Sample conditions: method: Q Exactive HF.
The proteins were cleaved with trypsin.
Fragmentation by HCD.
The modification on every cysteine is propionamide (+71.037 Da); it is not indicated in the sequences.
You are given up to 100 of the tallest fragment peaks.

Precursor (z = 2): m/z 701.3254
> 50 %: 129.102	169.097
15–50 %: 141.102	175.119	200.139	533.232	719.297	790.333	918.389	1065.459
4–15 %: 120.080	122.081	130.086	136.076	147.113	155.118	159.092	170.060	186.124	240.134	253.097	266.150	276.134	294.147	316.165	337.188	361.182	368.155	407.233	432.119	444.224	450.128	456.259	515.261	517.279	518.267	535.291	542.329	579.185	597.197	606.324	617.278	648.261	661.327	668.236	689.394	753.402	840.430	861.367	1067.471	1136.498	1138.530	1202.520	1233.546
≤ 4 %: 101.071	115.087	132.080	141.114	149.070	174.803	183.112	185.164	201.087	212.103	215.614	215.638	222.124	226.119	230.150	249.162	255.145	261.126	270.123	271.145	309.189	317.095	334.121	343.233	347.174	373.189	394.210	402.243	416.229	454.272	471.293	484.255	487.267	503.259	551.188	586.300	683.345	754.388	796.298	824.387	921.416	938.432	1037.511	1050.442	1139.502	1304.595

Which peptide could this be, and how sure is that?
#1 PAPAFGAAADGDADR (confidence 99%)

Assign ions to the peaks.
120.080 imm F; 141.102 a2; 169.097 b2; 175.119 y1; 240.134 int(APA); 266.150 b3; 276.134 int(AFG); 309.189 a4; 316.165 int(PAF); 337.188 b4; 347.174 int(AFGA); 361.182 y3; 373.189 int(PAFG); 444.224 int(PAFGA); 456.259 a5; 484.255 b5; 515.261 int(PAFGAA); 533.232 y5; 617.278 y13²⁺; 648.261 y6; 683.345 b8; 719.297 y7; 754.388 b9; 790.333 y8; 861.367 y9; 918.389 y10; 1065.459 y11; 1136.498 y12; 1233.546 y13; 1304.595 y14

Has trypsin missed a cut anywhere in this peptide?
It has none.